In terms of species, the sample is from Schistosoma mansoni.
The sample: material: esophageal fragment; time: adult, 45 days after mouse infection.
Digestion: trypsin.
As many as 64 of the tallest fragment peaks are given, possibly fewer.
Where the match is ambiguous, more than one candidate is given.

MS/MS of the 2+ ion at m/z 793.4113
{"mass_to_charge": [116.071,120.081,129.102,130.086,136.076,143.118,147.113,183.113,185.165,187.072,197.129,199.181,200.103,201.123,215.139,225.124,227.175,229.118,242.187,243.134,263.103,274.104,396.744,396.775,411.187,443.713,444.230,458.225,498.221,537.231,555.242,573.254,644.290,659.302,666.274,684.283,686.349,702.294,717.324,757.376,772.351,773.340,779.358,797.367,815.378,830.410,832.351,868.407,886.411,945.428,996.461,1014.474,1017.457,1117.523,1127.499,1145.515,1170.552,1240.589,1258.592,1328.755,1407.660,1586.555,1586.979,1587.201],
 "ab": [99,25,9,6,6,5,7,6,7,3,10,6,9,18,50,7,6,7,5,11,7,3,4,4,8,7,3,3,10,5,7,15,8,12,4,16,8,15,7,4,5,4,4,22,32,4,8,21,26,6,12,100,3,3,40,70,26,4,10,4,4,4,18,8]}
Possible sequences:
1. ELADSGELAQMLIVP, firm, 99%
Mods: none
Calculated mass: 1584.8069 Da
Error: +0.7 ppm
Backbone bonds with an ion: 10 of 14
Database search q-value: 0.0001
Protein's organism: Schistosoma mansoni
Precursor neutral mass: 1584.808 Da
Residues the ladder does not order: E1-L2, A3-G6
Labelled peaks: b10 1014.474, y1 116.071, b11 1145.515, y2 215.139, b11-18 1127.499, b8 815.378, b9 886.411, b8-18 797.367, b9-18 868.407, b7-18 684.283, b6 573.254, b7 702.294, b10-18 996.461, b2 243.134, y2-18 197.129, b12 1258.592, b5-18 498.221, internal AQ 200.103, b4-18 411.187, b6-18 555.242, b2-18 225.124, internal LI 227.175, internal LI-28 199.181, b12-18 1240.589, a11 1117.523, internal ADS 274.104, internal LAQM 444.230, internal AD 187.072